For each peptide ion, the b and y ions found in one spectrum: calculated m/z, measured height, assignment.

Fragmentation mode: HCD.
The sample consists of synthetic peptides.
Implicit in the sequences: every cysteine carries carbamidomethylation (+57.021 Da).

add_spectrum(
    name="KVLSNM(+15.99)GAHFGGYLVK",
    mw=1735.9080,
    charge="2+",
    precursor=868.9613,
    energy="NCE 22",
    mass_to_charge=[1491.741,1396.668,1195.593,1101.551,1048.557,954.483,920.499,817.424,804.914,795.909,783.440,755.380,746.387,746.374,698.838,689.832,689.365,636.372,608.301,579.350,542.330,359.265,341.255,246.181,147.113],
    i=[4,5,4,8,7,9,10,7,43,100,10,60,50,50,5,9,5,9,6,6,5,8,8,11,11],
    annotation=["b14","y13","y11","b10","y10","b9","y8","b8","y15++","b15++","y7","y14++","b7","b14++","y13++","b13++","b6","y6","b12++","y5","b5","y3","b3","y2","y1"]
)

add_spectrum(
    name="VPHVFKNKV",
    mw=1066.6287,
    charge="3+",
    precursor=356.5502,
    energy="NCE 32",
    mass_to_charge=[871.515,734.456,635.388,488.319,484.787,436.261,360.224,334.187,246.181,197.128,118.086],
    i=[20,64,81,22,36,100,46,39,34,13,24],
    annotation=["y7","y6","y5","y4","y8++","y7++","y3","b3","y2","b2","y1"]
)

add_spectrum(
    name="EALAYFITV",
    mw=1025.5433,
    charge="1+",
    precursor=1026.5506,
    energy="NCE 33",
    mass_to_charge=[808.424,695.340,548.271,385.208,314.171,219.134,201.087,118.086],
    i=[2,24,37,82,100,27,52,1],
    annotation=["b7","b6","b5","b4","b3","y2","b2","y1"]
)

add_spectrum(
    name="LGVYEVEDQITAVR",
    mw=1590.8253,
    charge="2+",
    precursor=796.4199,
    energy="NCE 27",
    mass_to_charge=[1478.749,1421.727,1417.721,1322.659,1318.652,1247.615,1159.595,1146.568,1033.484,1030.553,931.484,905.425,802.442,790.398,739.878,711.367,687.415,661.833,661.356,580.301,562.287,559.356,515.780,466.246,446.272,433.245,345.224,274.187,270.181,175.119,171.113],
    i=[3,1,1,39,1,1,57,3,5,83,100,4,45,5,1,2,26,19,13,1,29,21,4,1,50,13,30,15,68,29,17],
    annotation=["y13","y12","b13","y11","b12","b11","y10","b10","b9","y9","y8","b8","y7","b7","y13++","y12++","y6","y11++","b6","y10++","b5","y5","y9++","y8++","y4","b4","y3","y2","b3","y1","b2"]
)

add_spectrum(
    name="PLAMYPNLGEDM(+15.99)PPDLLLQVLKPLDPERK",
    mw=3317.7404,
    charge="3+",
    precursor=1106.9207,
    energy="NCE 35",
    mass_to_charge=[1435.863,1372.239,1348.591,1322.779,1194.720,1095.652,986.086,982.568,900.465,854.473,644.336,576.285,529.309,413.222,303.214,282.181,211.144,147.113],
    i=[5,6,5,8,9,10,16,15,5,47,7,17,100,20,4,64,33,6],
    annotation=["y12","y24++","b12","y11","y10","y9","y17++","y8","b8","y7","y5","b5","y4","b4","y2","b3","b2","y1"]
)

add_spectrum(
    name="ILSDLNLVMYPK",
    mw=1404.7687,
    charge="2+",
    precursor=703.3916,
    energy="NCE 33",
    mass_to_charge=[1292.692,1179.608,1092.576,977.549,864.465,769.445,750.422,656.361,637.338,590.308,542.318,538.269,489.278,429.234,407.229,314.207,244.166,227.175,147.113],
    i=[15,100,15,17,26,2,13,4,23,1,1,33,1,12,42,6,66,57,10],
    annotation=["y11","y10","y9","y8","y7","b7","y6","b6","y5","y10++","b5","y4","y8++","b4","y3","b3","y2","b2","y1"]
)

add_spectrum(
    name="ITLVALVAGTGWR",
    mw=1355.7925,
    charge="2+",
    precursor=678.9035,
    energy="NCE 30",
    mass_to_charge=[1142.668,1029.584,930.516,859.478,746.394,647.326,611.413,576.289,519.267,498.329,328.223,215.139,175.119],
    i=[22,42,100,64,73,76,7,66,8,19,19,29,29],
    annotation=["y11","y10","y9","y8","y7","y6","b6","y5","y4","b5","b3","b2","y1"]
)

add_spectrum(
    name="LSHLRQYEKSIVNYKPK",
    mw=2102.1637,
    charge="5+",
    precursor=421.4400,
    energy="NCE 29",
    mass_to_charge=[1027.532,898.489,748.435,684.880,678.375,649.367,621.833,589.337,578.317,551.642,538.827,535.324,514.270,485.609,474.779,452.586,451.266,449.748,431.263,414.891,385.880,374.721,372.261,368.217,359.554,338.182,325.187,316.855,304.187,268.166,244.166,201.123,147.113],
    i=[3,2,25,3,4,60,19,25,16,5,4,36,11,3,12,6,3,10,8,10,3,22,23,8,2,12,8,2,3,8,100,31,56],
    annotation=["b8","b7","y6","y11++","b11++","y5","b10++","y14+++","b9++","y13+++","y9++","y4","b8++","b12+++","y8++","b11+++","b4","b7++","y7++","b10+++","b9+++","y6++","y3","b6++","y9+++","b3","y5++","y8+++","b5++","y4++","y2","b2","y1"]
)